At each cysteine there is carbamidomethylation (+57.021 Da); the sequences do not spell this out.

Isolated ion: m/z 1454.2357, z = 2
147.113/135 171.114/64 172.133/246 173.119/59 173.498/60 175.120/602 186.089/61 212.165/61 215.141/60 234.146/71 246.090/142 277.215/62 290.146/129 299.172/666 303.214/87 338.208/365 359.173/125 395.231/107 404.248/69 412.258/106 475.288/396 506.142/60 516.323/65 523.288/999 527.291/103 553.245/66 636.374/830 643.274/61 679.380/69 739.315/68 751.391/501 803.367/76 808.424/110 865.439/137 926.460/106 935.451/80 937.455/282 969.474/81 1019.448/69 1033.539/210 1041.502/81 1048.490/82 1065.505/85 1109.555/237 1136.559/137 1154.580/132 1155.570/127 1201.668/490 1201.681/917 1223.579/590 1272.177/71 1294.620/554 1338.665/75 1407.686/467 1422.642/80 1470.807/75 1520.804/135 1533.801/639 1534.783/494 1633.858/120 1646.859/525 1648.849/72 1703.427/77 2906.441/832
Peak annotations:
147.113 y1
234.146 y2
246.090 b2
359.173 b3
404.248 y4
475.288 y5
751.391 y7
808.424 y16-H2O 2+
937.455 y9
1019.448 b10
1048.490 y10-NH3
1065.505 y10
1136.559 y11
1223.579 y12
1294.620 y13
1407.686 y14
1520.804 y15
1633.858 y16
Peptide: NMITGTSQADAAILIIASAQGEFEAGISK
Probability correct: 0.99
Molecular formula: C125H207N33O44S
Intensity explained: 28%
Neutral mass: 2906.457 Da

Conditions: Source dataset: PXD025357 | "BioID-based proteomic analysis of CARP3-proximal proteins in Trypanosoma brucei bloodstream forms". Biological source: Trypanosoma brucei. Recorded for this sample: material: cells; time: bloodstream form. The proteins underwent trypsin digestion. The peptides were measured on Q Exactive. Fragment peaks have been charge-reduced to 1+ wherever their charge could be determined.